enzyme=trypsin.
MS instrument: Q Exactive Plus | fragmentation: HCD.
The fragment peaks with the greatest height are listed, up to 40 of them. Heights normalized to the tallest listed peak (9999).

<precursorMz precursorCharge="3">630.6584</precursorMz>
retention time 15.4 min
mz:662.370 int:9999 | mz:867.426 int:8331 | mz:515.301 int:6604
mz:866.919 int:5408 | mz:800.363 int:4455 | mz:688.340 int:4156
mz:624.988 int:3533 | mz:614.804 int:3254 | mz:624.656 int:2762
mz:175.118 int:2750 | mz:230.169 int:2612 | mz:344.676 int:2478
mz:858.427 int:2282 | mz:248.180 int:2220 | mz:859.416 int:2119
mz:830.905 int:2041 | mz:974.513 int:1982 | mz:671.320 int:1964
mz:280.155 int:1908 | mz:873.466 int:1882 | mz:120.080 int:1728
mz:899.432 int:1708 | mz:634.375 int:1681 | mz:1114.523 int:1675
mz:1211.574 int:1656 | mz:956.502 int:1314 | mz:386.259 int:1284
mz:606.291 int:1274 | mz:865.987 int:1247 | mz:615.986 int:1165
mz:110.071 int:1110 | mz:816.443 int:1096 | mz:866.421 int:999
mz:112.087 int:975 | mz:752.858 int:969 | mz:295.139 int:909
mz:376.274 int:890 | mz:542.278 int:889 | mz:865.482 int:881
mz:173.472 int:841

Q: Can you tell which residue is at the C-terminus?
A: The residue is arginine (R).

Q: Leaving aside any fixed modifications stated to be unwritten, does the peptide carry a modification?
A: Yes. Modification(s): a TMT 6/10/11-plex tag on the N-terminus.

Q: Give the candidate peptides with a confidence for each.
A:
#1 (+229.16)-GVEFPGGTVEENNRR	0.99

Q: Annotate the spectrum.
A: imm R-NH3 = 112.087 | imm F = 120.080 | y(1) = 175.118 | cleaved tag = 230.169 | y(4)++ = 280.155 | y(5)++ = 344.676 | b(2) = 386.259 | b(3) = 515.301 | y(4)-NH3 = 542.278 | y(11)-NH3++ = 606.291 | y(11)++ = 614.804 | p-H2O+++ = 624.656 | p-NH3+++ = 624.988 | a(4) = 634.375 | b(4) = 662.370 | y(5)-NH3 = 671.320 | y(5) = 688.340 | y(13)++ = 752.858 | y(6)-NH3 = 800.363 | b(6) = 816.443 | b(14)++ = 858.427 | b(7) = 873.466 | y(7)-NH3 = 899.432 | b(8)-H2O = 956.502 | b(8) = 974.513 | y(10)-NH3 = 1114.523 | y(11)-NH3 = 1211.574